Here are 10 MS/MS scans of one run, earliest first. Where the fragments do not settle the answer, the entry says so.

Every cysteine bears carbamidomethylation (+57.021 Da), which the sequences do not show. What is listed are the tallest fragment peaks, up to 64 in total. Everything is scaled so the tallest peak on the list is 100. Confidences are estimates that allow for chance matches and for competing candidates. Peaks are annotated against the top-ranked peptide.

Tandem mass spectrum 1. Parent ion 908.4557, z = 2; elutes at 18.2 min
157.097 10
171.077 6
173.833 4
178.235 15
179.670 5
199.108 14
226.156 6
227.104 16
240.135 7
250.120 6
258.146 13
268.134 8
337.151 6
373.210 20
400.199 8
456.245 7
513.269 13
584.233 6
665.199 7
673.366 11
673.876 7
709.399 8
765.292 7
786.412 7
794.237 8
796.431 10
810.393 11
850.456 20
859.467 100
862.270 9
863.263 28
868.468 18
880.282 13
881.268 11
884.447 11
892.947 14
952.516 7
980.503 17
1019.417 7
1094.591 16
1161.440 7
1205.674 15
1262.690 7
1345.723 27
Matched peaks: 373.210 = y3 +PEK; 709.399 = b7; 796.431 = b8 +S; 980.503 = b10 +PS; 1205.674 = b12 +PK; 1262.690 = b13 +G; 258.146 = y2-H2O; 456.245 = y4-H3PO4; 513.269 = y5-H3PO4; 1345.723 = b14-H3PO4; 673.366 = b14-H3PO4 2+; 786.412 = b16-H3PO4 2+; 952.516 = a10; 859.467 = prec-H3PO4 2+; 199.108 = int(PE-CO); 226.156 = int(PK); 227.104 = int(PE)
Proposed peptide: RLPSSPASPSPKGT(ph)PEK - 90%
Precursor mass error: +2.2 ppm | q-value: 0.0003 | Protein: Band 4.1-like protein 1 (Epb41l1, Q9Z2H5) | Residues: 537-553 | Precursor neutral mass: 1814.897 Da

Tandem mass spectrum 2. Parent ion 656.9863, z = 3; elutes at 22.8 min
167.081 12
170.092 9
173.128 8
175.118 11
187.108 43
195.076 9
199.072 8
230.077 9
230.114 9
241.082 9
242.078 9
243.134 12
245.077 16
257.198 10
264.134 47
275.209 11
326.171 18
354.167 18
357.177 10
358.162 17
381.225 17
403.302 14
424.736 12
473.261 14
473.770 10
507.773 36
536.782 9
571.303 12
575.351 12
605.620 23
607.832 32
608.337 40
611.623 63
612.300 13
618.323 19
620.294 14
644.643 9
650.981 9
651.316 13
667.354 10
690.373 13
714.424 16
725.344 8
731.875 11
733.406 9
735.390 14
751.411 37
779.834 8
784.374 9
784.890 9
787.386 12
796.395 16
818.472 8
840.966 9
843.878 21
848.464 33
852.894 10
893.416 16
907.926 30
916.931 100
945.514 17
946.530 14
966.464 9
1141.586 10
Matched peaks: 175.118 = y1 +R; 714.424 = y6; 620.294 = y10 2+; 784.374 = y13 2+ +TQV; 1141.586 = y10-H3PO4; 571.303 = y10-H3PO4 2+; 725.344 = y12-NH3 2+; 735.390 = y13-H3PO4 2+; 199.072 = b2-NH3; 650.981 = prec-H2O 3+; 651.316 = prec-NH3 3+
Proposed peptide: QSSVTQVTEQS(ph)PKVQSR - 80%; else QSSVTQVT(ph)EQSPKVQSR - 10%
Precursor neutral mass: 1967.937 Da

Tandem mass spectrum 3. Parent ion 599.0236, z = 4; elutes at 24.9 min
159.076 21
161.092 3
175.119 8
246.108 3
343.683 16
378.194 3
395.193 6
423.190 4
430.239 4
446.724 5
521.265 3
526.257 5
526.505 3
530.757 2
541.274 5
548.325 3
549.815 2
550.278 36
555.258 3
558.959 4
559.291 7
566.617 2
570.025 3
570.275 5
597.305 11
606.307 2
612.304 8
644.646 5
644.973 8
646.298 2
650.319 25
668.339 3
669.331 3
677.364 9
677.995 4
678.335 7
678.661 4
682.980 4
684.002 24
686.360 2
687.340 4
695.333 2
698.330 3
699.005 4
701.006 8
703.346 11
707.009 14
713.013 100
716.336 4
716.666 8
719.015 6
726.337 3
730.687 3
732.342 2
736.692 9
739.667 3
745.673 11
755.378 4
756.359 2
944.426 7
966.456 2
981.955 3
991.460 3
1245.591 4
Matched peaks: 175.119 = y1 +R; 686.360 = y5; 343.683 = y5 2+; 646.298 = y10 2+; 644.973 = y15 3+; 682.980 = y16 3+ +N; 716.666 = y17 3+ +T; 745.673 = y18 3+ +S; 159.076 = b2 +SA; 246.108 = b3 +S; 668.339 = y5-H2O; 669.331 = y5-NH3; 755.378 = y6-H3PO4; 378.194 = y6-H3PO4 2+; 446.724 = y7-H3PO4 2+; 597.305 = y10-H3PO4 2+; 703.346 = y12-H3PO4 2+
Proposed peptide: SASTNCLRPDTSLHS(ph)PERER - 98%
Precursor mass error: +2.6 ppm | Protein: Regulating synaptic membrane exocytosis protein 1 (Rims1, Q99NE5) | Residues: 885-904 | Precursor neutral mass: 2392.065 Da

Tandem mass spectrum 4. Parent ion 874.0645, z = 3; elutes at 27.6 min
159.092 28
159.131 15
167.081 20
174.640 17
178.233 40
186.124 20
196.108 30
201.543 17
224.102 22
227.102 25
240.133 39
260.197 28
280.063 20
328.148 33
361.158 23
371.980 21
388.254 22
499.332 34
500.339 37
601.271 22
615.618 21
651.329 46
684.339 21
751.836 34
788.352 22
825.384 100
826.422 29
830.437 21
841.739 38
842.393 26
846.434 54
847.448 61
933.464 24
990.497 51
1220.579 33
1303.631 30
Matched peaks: 260.197 = y2 +LK; 388.254 = y3 +Q; 846.434 = y7; 933.464 = y8 +S; 990.497 = y9 +G; 651.329 = b6; 1220.579 = b12-H3PO4; 328.148 = int(PET)
Proposed peptide: ANQHTVKEDAGS(ph)PSQGSPETMQLK - 65%; else ANQHTVKEDAGSPS(ph)QGSPETMQLK - 15%; else ANQHT(ph)VKEDAGSPSQGSPETMQLK - 5%
Protein: Y+L amino acid transporter 2 (Slc7a6, Q8BGK6) | Residues: 19-42 | Precursor neutral mass: 2619.172 Da

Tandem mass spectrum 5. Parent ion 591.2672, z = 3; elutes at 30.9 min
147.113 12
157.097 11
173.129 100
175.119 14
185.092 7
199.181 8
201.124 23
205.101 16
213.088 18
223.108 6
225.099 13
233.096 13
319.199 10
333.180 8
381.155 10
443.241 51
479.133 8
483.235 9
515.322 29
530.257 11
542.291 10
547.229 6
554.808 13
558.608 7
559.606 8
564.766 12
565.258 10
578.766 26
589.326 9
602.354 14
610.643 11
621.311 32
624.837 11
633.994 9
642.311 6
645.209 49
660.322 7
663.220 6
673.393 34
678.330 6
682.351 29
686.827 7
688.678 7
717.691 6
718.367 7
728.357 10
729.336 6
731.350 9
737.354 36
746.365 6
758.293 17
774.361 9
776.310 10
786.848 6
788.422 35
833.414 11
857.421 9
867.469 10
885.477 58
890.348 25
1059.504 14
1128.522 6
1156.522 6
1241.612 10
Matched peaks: 147.113 = y1 +K; 333.180 = y3 +GE; 589.326 = y5 +QK; 718.367 = y6 +E; 833.414 = y7 +D; 1059.504 = y9 +PE; 530.257 = y9 2+; 201.124 = b2 +TV; 1128.522 = y10-H3PO4; 564.766 = y10-H3PO4 2+; 1241.612 = y11-H3PO4; 621.311 = y11-H3PO4 2+; 686.827 = y12-H3PO4 2+; 737.354 = y13-H3PO4 2+; 173.129 = a2; 558.608 = prec-H3PO4 3+
Proposed peptide: TVTMIS(ph)PEDEQKGEK - 99%
Precursor mass error: +2.9 ppm | Precursor neutral mass: 1770.780 Da

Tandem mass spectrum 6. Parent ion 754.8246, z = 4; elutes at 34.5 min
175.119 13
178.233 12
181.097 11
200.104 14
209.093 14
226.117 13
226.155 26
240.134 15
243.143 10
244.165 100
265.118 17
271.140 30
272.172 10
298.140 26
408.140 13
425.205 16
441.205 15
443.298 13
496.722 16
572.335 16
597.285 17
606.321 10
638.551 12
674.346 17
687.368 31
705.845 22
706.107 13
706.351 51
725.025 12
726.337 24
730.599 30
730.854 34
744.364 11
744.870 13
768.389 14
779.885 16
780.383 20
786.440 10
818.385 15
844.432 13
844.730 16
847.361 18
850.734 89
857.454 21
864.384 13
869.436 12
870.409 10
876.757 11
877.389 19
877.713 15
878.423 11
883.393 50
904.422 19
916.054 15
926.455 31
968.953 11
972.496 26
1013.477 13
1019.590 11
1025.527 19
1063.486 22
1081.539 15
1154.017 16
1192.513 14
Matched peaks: 244.165 = y2 +PK; 443.298 = y4 +AK; 572.335 = y5 +E; 687.368 = y6 +D; 786.440 = y7 +V; 972.496 = y9 +DA; 744.364 = y13 2+; 779.885 = y14 2+ +A; 916.054 = y24 3+; 271.140 = b3 +AAQ; 226.155 = y2-H2O; 606.321 = y11-H2O 2+; 878.423 = y16-H3PO4 2+; 243.143 = a3; 425.205 = int(PPTE); 597.285 = int(PPTETA); 744.870 = y13 2+ isotope; 780.383 = y14 2+ isotope
Proposed peptide: AAQPPTETAES(ph)S(ph)QAEEEKDAVDEAKPK - 30%; else AAQPPTET(ph)AESS(ph)QAEEEKDAVDEAKPK - 25%; else AAQPPT(ph)ETAESS(ph)QAEEEKDAVDEAKPK - 25%
Precursor neutral mass: 3015.269 Da

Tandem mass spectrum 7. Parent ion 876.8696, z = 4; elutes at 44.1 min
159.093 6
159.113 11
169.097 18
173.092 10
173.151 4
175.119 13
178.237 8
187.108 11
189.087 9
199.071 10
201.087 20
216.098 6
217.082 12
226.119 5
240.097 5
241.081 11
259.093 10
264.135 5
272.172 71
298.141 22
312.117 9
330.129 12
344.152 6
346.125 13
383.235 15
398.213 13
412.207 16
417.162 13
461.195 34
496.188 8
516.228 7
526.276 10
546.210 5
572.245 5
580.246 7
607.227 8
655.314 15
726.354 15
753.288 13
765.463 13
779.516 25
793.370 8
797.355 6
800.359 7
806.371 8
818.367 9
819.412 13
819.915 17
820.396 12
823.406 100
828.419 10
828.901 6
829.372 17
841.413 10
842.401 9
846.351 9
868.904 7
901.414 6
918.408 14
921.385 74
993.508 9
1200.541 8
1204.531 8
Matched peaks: 175.119 = y1 +R; 272.172 = y2 +P; 496.188 = y4 +GS(ph); 753.288 = y6 +EQ; 921.385 = y8 +PA; 461.195 = y8 2+; 187.108 = b2 +VS; 516.228 = b5 +EEA; 398.213 = y4-H3PO4; 526.276 = y5-H3PO4; 607.227 = y5-NH3; 655.314 = y6-H3PO4; 726.354 = y7-H3PO4; 823.406 = y8-H3PO4; 412.207 = y8-H3PO4 2+; 993.508 = y10-H3PO4; 169.097 = b2-H2O; 298.141 = b3-H2O; 159.113 = a2; 173.092 = int(EA-CO); 189.087 = int(TS); 199.071 = int(SE-H2O); 201.087 = int(EA); 216.098 = int(SQ); 217.082 = int(SE); 241.081 = int(EE-H2O); 259.093 = int(EE); 312.117 = int(EEA-H2O); 330.129 = int(EEA); 346.125 = int(SEE); 417.162 = int(SEEA); 159.093 = immonium W
Proposed peptide: VSEEAESQQWDTSKGDQVS(ph)QNGLPAEQGS(ph)PR - 30%; else VSEEAES(ph)QQWDTSKGDQVSQNGLPAEQGS(ph)PR - 25%; else VSEEAESQQWDTS(ph)KGDQVSQNGLPAEQGS(ph)PR - 20%; else VSEEAESQQWDT(ph)SKGDQVSQNGLPAEQGS(ph)PR - 10%
Protein: Spectrin beta chain, non-erythrocytic 1 (Sptbn1, Q62261) | Residues: 2109-2139 | Precursor neutral mass: 3503.449 Da

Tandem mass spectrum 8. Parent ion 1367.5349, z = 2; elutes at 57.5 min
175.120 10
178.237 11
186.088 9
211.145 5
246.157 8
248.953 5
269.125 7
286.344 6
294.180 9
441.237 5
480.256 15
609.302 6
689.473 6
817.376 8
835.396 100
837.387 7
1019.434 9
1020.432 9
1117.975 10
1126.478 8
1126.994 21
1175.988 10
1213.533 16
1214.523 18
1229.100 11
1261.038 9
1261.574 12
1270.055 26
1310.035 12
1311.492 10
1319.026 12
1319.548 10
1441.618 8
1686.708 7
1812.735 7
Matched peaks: 175.120 = y1 +R; 246.157 = y2 +A; 480.256 = y4 +SF; 609.302 = y5 +E; 835.396 = y7 +PE; 1311.492 = y11; 186.088 = b2 +GQ; 1213.533 = y11-H3PO4; 269.125 = b3-H3PO4; 211.145 = int(PL); 441.237 = int(PLTE)
Proposed peptide: GQT(ph)PLTEGSEDLDGHS(ph)DPEESFAR - 65%; else GQTPLTEGS(ph)EDLDGHS(ph)DPEESFAR - 15%; else GQTPLT(ph)EGSEDLDGHS(ph)DPEESFAR - 10%
Protein: Reticulophagy regulator 3 (Retreg3, Q9CQV4) | Residues: 305-328 | Precursor neutral mass: 2733.055 Da

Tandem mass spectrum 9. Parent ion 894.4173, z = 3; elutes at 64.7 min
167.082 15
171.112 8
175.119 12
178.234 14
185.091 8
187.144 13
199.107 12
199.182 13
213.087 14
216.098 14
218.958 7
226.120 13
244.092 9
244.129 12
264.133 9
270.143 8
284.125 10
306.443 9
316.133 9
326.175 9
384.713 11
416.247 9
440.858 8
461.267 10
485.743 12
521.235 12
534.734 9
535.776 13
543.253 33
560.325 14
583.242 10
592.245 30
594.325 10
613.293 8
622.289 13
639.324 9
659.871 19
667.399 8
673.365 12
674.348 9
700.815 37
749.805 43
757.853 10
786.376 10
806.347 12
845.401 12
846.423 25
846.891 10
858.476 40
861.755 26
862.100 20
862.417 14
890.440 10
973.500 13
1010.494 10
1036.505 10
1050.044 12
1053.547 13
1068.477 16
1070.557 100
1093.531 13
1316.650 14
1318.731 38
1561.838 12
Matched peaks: 175.119 = y1 +R; 560.325 = y5; 858.476 = y8 +GQI; 973.500 = y9 +D; 1070.557 = y10 +P; 535.776 = y10 2+; 534.734 = b9 2+; 592.245 = b10 2+ +D; 749.805 = b12 2+ +WE; 806.347 = b13 2+ +I; 1053.547 = y10-NH3; 384.713 = b7-H3PO4 2+; 485.743 = b9-H3PO4 2+; 543.253 = b10-H3PO4 2+; 583.242 = b10-H2O 2+; 700.815 = b12-H3PO4 2+; 187.144 = a2; 861.755 = prec-H3PO4 3+; 171.112 = int(LG); 185.091 = int(PD-CO); 213.087 = int(PD)
Proposed peptide: TLGRRDS(ph)SDDWEIPDGQITVGQR - 40%; else T(ph)LGRRDSSDDWEIPDGQITVGQR - 35%; else TLGRRDSS(ph)DDWEIPDGQITVGQR - 15%
Protein: Serine/threonine-protein kinase B-raf (Braf, P28028) | Residues: 425-447 | Precursor neutral mass: 2680.230 Da

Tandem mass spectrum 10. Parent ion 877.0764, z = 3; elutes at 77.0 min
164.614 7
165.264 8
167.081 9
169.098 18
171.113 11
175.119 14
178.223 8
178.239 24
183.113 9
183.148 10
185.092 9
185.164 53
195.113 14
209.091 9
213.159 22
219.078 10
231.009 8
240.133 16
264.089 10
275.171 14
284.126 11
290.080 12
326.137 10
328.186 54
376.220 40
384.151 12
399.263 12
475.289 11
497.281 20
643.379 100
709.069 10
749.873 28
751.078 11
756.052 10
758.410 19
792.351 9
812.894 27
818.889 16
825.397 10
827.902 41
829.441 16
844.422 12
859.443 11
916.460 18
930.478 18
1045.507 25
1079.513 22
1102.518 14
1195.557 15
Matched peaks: 275.171 = y3 +GAK; 376.220 = y4 +T; 475.289 = y5 +V; 643.379 = y7 +PA; 758.410 = y8 +D; 829.441 = y9 +A; 930.478 = y10 +T; 1045.507 = y11 +D; 213.159 = b2 +LV; 328.186 = b3 +D; 1102.518 = y21-H3PO4 2+; 185.164 = a2; 844.422 = prec-H3PO4 3+; 169.098 = int(PA); 171.113 = int(AV); 219.078 = int(MS); 284.126 = int(ADP); 290.080 = int(CE)
Proposed peptide: LVDVICEKMSES(ph)LDTADPAVTGAK - 50%; else LVDVICEKMS(ph)ESLDTADPAVTGAK - 40%
Protein: Ras-related protein Rab-3A (Rab3a, P63011) | Residues: 179-202 | Precursor neutral mass: 2628.207 Da

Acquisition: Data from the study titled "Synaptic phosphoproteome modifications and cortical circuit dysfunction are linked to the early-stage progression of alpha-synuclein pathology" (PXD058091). The sample under study is from Mus musculus. Protease for the digest: trypsin. Note that the data were acquired on Orbitrap Fusion Lumos with HCD fragmentation.